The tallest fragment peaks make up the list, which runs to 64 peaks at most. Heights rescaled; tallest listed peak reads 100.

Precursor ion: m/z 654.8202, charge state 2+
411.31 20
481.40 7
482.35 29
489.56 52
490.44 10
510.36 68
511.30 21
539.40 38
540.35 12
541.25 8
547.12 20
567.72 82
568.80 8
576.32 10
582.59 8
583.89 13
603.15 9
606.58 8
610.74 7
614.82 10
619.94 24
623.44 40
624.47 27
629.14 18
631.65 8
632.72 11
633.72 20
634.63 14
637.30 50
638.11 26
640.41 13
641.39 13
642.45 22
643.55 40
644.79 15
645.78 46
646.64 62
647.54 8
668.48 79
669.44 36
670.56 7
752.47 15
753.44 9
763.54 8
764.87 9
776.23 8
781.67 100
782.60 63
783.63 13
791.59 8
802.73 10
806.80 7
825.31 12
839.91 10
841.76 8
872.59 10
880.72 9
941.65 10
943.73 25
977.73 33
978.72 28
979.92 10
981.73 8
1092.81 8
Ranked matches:
- ESDPVLEQTYK: confident, 99%
Elemental formula: C57H89N13O22
Cleavages seen: 6 of 10
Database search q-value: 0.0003
Order not shown by the fragments: E1-S2, Q8-K11
Peaks accounted for:
ion	m/z
y3 or b4-18	411.31
y8(2+)	489.56
b5-18	510.36
b5-18 isotope	511.30
y4	539.40
y4 isotope	540.35
y9(2+)	547.12
b6-18	623.44
precursor-18(2+)	645.78
y5	668.48
y5 isotope	669.44
b7-18	752.47
b7-18 isotope	753.44
y6-18	763.54
y6	781.67
y6 isotope	782.60
y7	880.72
y8	977.73
y9	1092.81

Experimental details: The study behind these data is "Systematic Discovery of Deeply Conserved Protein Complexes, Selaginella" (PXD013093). Organism: Selaginella moellendorffii. Recorded for this sample: run type: fraction series; material: green tissue; extract: native protein extract, size exclusion chromatography; fraction: SEC fraction 26. The sample was digested using trypsin. Instrument = Orbitrap Fusion Lumos. Fragment m/z values are accurate only to about 0.5.